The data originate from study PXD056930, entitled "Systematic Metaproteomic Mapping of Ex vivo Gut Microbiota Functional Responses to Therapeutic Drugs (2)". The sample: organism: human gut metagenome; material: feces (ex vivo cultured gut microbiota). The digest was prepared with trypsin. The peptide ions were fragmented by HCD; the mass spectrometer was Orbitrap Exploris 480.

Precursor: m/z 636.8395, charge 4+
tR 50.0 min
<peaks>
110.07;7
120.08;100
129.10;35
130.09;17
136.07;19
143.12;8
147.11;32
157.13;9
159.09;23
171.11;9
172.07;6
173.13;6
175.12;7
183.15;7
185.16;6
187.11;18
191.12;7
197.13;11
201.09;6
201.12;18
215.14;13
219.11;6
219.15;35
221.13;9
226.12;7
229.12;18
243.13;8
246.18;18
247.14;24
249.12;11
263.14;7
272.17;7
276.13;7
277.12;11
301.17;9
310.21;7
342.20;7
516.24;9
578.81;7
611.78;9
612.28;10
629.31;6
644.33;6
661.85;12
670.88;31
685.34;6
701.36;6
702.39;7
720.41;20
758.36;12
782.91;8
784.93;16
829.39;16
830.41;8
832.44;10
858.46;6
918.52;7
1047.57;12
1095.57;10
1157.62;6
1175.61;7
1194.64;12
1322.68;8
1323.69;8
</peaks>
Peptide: SGKNELEAFEVALDNVRPTVEVK, 90%
Modified residues: none | Elemental formula: C111H182N30O38 | Calculated mass: 2543.3231 Da | Precursor error: +2.3 ppm | Explained intensity: 39% | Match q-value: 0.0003 | Order taken from the database: S1-E5, A12-L13, D14-E21
Fragment annotation:
<peaks>
110.07;7 "unassigned"
120.08;100 "immonium F"
129.10;35 "y1-H2O"
130.09;17 "y1-NH3"
136.07;19 "unassigned"
143.12;8 "unassigned"
147.11;32 "y1"
157.13;9 "unassigned"
159.09;23 "unassigned"
171.11;9 "unassigned"
172.07;6 "unassigned"
173.13;6 "unassigned"
175.12;7 "unassigned"
183.15;7 "unassigned"
185.16;6 "unassigned"
187.11;18 "unassigned"
191.12;7 "unassigned"
197.13;11 "unassigned"
201.09;6 "unassigned"
201.12;18 "unassigned"
215.14;13 "unassigned"
219.11;6 "unassigned"
219.15;35 "unassigned"
221.13;9 "unassigned"
226.12;7 "unassigned"
229.12;18 "unassigned"
243.13;8 "unassigned"
246.18;18 "y2"
247.14;24 "unassigned"
249.12;11 "unassigned"
263.14;7 "unassigned"
272.17;7 "unassigned"
276.13;7 "unassigned"
277.12;11 "unassigned"
301.17;9 "unassigned"
310.21;7 "unassigned"
342.20;7 "unassigned"
516.24;9 "b5"
578.81;7 "y10++"
611.78;9 "unassigned"
612.28;10 "unassigned"
629.31;6 "b6"
644.33;6 "unassigned"
661.85;12 "unassigned"
670.88;31 "y12++"
685.34;6 "unassigned"
701.36;6 "unassigned"
702.39;7 "unassigned"
720.41;20 "y13++"
758.36;12 "b7"
782.91;8 "unassigned"
784.93;16 "y14++"
829.39;16 "b8"
830.41;8 "unassigned"
832.44;10 "unassigned"
858.46;6 "y15++"
918.52;7 "unassigned"
1047.57;12 "unassigned"
1095.57;10 "unassigned"
1157.62;6 "unassigned"
1175.61;7 "unassigned"
1194.64;12 "unassigned"
1322.68;8 "unassigned"
1323.69;8 "unassigned"
</peaks>